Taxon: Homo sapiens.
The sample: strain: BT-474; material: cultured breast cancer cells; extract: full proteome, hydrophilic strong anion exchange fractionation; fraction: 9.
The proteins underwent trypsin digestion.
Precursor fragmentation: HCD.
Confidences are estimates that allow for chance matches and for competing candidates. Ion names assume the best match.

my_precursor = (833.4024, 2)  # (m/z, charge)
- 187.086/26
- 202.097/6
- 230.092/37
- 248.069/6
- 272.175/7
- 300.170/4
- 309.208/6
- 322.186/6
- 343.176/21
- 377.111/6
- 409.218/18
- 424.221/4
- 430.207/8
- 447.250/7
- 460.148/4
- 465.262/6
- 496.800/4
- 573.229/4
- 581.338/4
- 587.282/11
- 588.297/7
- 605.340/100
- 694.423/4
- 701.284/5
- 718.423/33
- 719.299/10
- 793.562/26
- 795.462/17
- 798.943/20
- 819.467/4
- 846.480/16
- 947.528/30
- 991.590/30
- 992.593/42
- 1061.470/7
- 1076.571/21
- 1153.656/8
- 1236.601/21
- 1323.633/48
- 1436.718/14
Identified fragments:
605.340: y5
1323.633: y11
230.092: b1
718.423: y6
947.528: y8
343.176: b2
1236.601: y10
1076.571: y9
409.218: y3
846.480: y7
1436.718: y12
430.207: b3
1061.470: b8
465.262: y8-H2O²⁺
322.186: y2
377.111: internal SC(cam)E
202.097: a1
248.069: internal SC(cam)
Likeliest peptide: (carb)-WLSC(cam)ETQLPVSFR
Estimated confidence: confident
Modified residues: carbamylation on the N-terminus and carbamidomethylation on C4 | Chemical formula: C74H112N20O22S | Precursor error: -4.7 ppm | Explained intensity: 61% | Bond coverage: 10 of 12 | Species: Homo sapiens | Observed mass: 1664.790 Da